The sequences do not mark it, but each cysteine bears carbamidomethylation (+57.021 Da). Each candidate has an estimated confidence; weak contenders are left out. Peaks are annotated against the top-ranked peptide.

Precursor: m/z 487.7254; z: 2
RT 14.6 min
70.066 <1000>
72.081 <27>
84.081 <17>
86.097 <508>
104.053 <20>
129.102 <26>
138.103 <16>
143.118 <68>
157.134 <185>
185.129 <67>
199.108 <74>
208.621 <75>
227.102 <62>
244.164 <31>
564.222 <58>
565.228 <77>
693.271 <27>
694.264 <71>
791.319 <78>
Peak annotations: 244.16 is y2 | 564.22 is y4 | 693.27 is y5 | 185.13 is b2 | 129.10 is y1-H2O | 157.13 is a2 | 199.11 is int. PE-CO | 227.10 is int. PE | 70.07 is imm. P | 84.08 is imm. K-NH3 | 86.10 is imm. L/I
Assignment: LAPECCPK
Match confidence: 98%
Precursor error: +0.1 ppm
Explained intensity: 83%
Protein match: SLPTX10 (A0A646QF41)
Precursor neutral mass: 973.436 Da
Order taken from the database: L1-A2, P7-K8

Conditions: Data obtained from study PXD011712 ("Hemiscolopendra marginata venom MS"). The origin of the sample is Hemiscolopendra marginata. Proteomic characterisation of whole venom from two individual centipedes (Hemiscolopendra marginata). Each venom was trypsin-digested, spiked with E. coli protein standards and run in technical triplicate for label-free quantification. The sample: material: whole venom; treatment: spiked with E. coli protein standards. The digesting enzyme was trypsin. The instrument was Q Exactive.